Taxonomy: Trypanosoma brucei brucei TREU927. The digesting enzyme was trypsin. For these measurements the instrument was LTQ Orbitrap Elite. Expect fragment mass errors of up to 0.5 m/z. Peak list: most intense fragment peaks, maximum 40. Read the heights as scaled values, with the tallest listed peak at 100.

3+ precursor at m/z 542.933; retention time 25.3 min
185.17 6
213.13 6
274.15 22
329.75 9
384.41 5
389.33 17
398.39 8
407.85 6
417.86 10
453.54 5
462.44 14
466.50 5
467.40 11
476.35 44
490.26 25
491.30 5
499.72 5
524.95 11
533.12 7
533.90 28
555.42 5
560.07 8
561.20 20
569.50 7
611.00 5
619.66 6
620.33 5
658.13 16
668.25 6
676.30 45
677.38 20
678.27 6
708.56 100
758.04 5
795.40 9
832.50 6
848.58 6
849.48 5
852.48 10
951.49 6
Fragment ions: 274.15 = y2 | 490.26 = y4 | 561.20 = y5 | 676.30 = y6 | 832.50 = y8 | 466.50 = y9++ | 795.40 = b7 | 398.39 = b7++ | 852.48 = b8 | 951.49 = b9 | 476.35 = b9++ | 533.90 = b10++ | 569.50 = b11++ | 407.85 = y8-H2O++ | 417.86 = b8-H2O++ | 467.40 = b9-H2O++ | 524.95 = b10-H2O++ | 389.33 = y3 or b7-H2O++ | 491.30 = y4 M+1
Peptide candidates:
#1 TPSHWSVGVDATDVR [near certain]
Chemical formula: C70H107N21O24; Intensity explained: 54%; Bond coverage: 7 of 14; Organism: Trypanosoma brucei; Neutral mass: 1625.777 Da; Order not shown by the fragments: T1-S6, T12-D13, V14-R15